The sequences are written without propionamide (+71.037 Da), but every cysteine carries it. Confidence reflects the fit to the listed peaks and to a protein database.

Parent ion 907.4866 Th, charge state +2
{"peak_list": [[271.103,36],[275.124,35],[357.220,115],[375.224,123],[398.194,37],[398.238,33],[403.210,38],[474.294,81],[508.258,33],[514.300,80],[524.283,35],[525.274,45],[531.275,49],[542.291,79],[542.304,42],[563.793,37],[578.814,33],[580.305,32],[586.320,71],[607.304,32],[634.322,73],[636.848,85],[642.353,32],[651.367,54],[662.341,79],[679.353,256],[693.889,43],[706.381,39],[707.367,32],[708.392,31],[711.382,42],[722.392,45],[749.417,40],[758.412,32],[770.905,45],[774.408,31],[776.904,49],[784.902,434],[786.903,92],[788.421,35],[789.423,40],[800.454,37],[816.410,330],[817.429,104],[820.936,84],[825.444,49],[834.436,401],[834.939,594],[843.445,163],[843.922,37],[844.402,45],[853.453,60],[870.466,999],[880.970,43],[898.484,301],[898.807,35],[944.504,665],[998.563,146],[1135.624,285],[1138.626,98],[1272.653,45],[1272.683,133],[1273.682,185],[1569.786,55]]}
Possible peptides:
  GSLGNIHHKPGGGQVEVK (0.90)
PTMs: none
Calculated monoisotopic mass: 1812.9595 Da
Error: -0.5 ppm
Matched intensity: 72%
Bonds covered: 8 of 17
From protein: Microtubule-associated protein tau (MAPT, P10636)
Observed mass: 1812.959 Da
Specificity: one end was not made by the enzyme
Residues whose order the peaks leave open: G1-I6, P10-Q14
Fragment ions: 275.124 [int. HH], 375.224 [y3], 398.238 [int. LGNI], 474.294 [y4], 514.300 [a6], 524.283 [b6-H2O], 525.274 [b6-NH3], 542.291 [b6], 636.848 [y12^2+], 642.353 [y6-NH3], 679.353 [b7], 711.382 [b15-H2O^2+], 784.902 [b16^2+], 788.421 [a8], 816.410 [b8], 834.436 [b17^2+], 834.939 [b17^2+ isotope], 870.466 [y9], 898.484 [precursor-H2O^2+], 944.504 [b9], 998.563 [y10], 1135.624 [y11], 1272.683 [y12], 1273.682 [y12 isotope]

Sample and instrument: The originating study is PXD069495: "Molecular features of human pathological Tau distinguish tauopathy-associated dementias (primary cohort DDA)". The biological material was derived from Homo sapiens. The sample: material: cerebral cortex; clinical group: chronic traumatic encephalopathy; extract: sarkosyl-insoluble fraction. Protease: trypsin. Spectrometer: timsTOF Pro.